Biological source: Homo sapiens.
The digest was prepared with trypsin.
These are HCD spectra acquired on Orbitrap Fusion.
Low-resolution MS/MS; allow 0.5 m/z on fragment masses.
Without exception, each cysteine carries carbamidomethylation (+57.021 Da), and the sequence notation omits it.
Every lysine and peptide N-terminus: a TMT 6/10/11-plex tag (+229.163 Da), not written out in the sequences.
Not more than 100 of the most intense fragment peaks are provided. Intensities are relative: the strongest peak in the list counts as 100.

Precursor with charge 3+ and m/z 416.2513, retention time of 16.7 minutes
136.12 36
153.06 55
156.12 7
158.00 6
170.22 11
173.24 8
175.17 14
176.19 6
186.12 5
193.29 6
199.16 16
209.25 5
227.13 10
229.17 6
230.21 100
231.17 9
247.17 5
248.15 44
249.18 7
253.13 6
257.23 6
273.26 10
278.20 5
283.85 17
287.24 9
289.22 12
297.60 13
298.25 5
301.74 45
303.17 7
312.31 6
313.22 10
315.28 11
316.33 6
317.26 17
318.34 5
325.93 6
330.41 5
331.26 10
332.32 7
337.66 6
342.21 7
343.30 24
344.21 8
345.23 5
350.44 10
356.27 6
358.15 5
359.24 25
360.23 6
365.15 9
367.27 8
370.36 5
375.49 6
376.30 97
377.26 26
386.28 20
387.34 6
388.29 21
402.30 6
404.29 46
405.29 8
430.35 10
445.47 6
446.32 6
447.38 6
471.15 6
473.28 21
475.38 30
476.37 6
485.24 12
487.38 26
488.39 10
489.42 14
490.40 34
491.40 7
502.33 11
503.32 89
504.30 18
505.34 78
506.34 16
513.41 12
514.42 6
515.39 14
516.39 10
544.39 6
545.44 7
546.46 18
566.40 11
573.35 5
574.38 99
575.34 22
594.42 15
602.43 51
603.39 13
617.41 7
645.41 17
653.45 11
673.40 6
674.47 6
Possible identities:
* SSVAAPEK, 99%
Mods: only the fixed ones
Theoretical neutral mass: 1245.7334 Da
Matched intensity: 47%
Cleavages seen: 7 of 7
Protein match: Protein SCAF11 (SCAF11, Q99590)
Position in protein: 392-399
Neutral mass: 1245.732 Da
Peak assignments: [(289.22, "a1"), (301.74, "y3²⁺"), (317.26, "b1"), (359.24, "y1-NH3"), (360.23, "y1-NH3 M+1"), (376.30, "y1"), (377.26, "y1 M+1"), (386.28, "b2-H2O"), (387.34, "b2-H2O M+1"), (404.29, "b2"), (405.29, "b2 M+1"), (475.38, "a3"), (487.38, "y2-H2O"), (488.39, "y2-H2O M+1"), (503.32, "b3"), (504.30, "b3 M+1"), (505.34, "y2"), (506.34, "y2 M+1"), (574.38, "b4"), (575.34, "b4 M+1"), (602.43, "y3"), (603.39, "y3 M+1"), (645.41, "b5"), (673.40, "y4")]